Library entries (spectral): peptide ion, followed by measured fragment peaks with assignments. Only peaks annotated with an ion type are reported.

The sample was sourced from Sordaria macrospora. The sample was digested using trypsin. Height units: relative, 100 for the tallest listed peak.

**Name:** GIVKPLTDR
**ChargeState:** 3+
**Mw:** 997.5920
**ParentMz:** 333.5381
# M/Z,int,Annotation
70.065,10.1,Imm-P
72.081,6.1,Imm-V
84.081,11.7,Imm-K-NH3
86.097,36.4,Imm-L/I
143.118,98.6,a2
171.113,9.4,b2
175.119,16.8,y1
183.150,8.7,int. PL-CO
211.145,5.0,int. PL
228.170,9.2,int. VK
290.146,4.2,y2
301.168,7.4,y5++
365.213,1.4,y6++
391.193,13.1,y3
495.332,1.1,b5
504.276,8.4,y4
583.320,5.5,y5-H2O
584.300,3.0,y5-NH3
601.331,100.0,y5
END
Match confidence: 99%

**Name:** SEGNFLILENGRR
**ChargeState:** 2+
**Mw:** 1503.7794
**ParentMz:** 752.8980
# M/Z,int,Annotation
112.087,10.4,Imm-R-NH3
120.081,5.3,Imm-F
175.119,50.1,y1
189.087,12.3,a2
217.082,23.5,b2
274.102,4.6,b3
319.137,10.3,int. GNF
370.135,3.2,b4-H2O
371.123,4.1,b4-NH3
371.212,3.2,y3-NH3
388.145,18.3,b4
388.241,2.2,y3
429.247,2.8,y7++
432.224,7.7,int. GNFL
485.256,15.3,y4-NH3
485.792,8.3,y8++
502.285,31.9,y4
507.216,11.2,a5
517.202,12.1,b5-H2O
518.187,11.8,b5-NH3
535.213,19.4,b5
559.327,5.8,y9++
607.834,5.7,y10-NH3++
614.298,27.3,y5-NH3
616.346,6.4,y10++
620.301,4.2,a6
630.282,14.7,b6-H2O
636.348,2.7,y11-NH3++
644.859,100.0,y11++
648.297,9.2,b6
709.375,6.1,y12++
727.384,69.8,y6-NH3
743.368,4.6,b7-H2O
743.893,26.1,p-H2O++
744.389,70.4,p-NH3++
761.378,6.2,b7
839.489,2.2,y7-H2O
840.470,53.6,y7-NH3
856.465,2.1,b8-H2O
857.496,24.3,y7
874.461,4.9,b8
953.553,40.7,y8-NH3
970.578,16.5,y8
1100.625,19.6,y9-NH3
1117.640,4.0,y9
1214.649,3.0,y10-NH3
1271.686,12.3,y11-NH3
1288.705,2.7,y11
1313.648,2.8,b12-NH3
1330.670,33.3,b12
END
Match confidence: 99%

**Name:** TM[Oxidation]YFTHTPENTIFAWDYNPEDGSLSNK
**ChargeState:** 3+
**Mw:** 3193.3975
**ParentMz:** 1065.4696
# M/Z,int,Annotation
227.104,2.3,int. PE
249.090,8.6,b2
258.124,3.6,int. AW
261.157,7.8,y2
278.114,1.7,int. YN
302.113,7.8,int. WD
341.146,3.1,int. PEN
342.130,4.5,int. PED
348.189,12.9,y3
373.150,4.0,int. AWD
412.153,4.0,b3
442.195,1.9,int. TPEN
461.271,6.7,y4
520.217,5.1,int. FAWD
548.303,2.8,y5
605.325,28.9,y6
720.352,13.0,y7
779.318,3.8,b6-H2O
797.327,8.7,b6
849.395,5.8,y8
898.376,21.9,b7
928.436,6.5,y16++
929.429,9.0,y9-NH3
946.447,100.0,y9
1042.479,2.0,y10-H2O
1043.469,5.6,y10-NH3
1060.489,38.0,y10
1223.554,33.6,y11
1238.513,11.0,b10
1295.540,4.2,b21++
1321.561,47.3,b11-H2O
1322.547,28.2,b11-NH3
1338.579,35.0,y12
1424.645,8.2,a12
1434.622,19.7,b12-H2O
1452.637,2.9,b12
1507.618,1.7,y13-NH3
1524.672,12.2,y13
1595.690,11.6,y14
1653.730,3.8,b14-NH3
1742.750,5.6,y15
END
Match confidence: 99%